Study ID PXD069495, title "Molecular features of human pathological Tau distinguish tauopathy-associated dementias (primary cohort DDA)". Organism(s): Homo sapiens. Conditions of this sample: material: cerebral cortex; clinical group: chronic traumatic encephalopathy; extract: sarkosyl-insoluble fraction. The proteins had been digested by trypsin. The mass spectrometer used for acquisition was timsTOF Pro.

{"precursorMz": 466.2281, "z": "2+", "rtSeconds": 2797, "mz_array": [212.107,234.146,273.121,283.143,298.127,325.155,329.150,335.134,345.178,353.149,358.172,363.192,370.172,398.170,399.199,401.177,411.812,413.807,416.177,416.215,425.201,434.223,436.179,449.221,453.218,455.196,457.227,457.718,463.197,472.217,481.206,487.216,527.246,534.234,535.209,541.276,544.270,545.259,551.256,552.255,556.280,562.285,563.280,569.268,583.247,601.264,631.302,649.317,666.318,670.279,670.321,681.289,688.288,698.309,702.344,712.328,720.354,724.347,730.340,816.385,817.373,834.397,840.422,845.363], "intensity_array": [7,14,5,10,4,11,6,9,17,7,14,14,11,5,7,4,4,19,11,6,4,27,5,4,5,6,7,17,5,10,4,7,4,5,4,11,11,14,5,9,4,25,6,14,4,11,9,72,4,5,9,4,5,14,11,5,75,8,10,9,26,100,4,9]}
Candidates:
- PNASQAESK, probability 99%
PTMs: none | Error: +1.0 ppm | Cleavages seen: 7 of 8 | From protein: 14-3-3 protein zeta/delta (YWHAZ, P63104) | Location: 107-115 | Observed mass: 930.442 Da | Order not shown by the fragments: S8-K9
Fragment assignments: y2 234.146, y3 363.192, y4 434.223, y5 562.285, y6 649.317, y6^2 325.155, y7 720.354, y8 834.397, b2 212.107, b3 283.143, b4 370.172, b6 569.268, b7 698.309, y3-H2O 345.178, y4-H2O 416.215, y5-H2O 544.270, y5-NH3 545.259, y6-H2O 631.302, y7-H2O 702.344, y8-H2O 816.385, y8-NH3 817.373, b4-NH3 353.149, b5-NH3 481.206, b6-H2O 551.256, b7-NH3 681.289, a6 541.276, a7 670.321, prec-H2O^2 457.227, prec-NH3^2 457.718, internal NAS 273.121, internal ASQA 358.172, internal NASQ 401.177, internal SQAE 416.177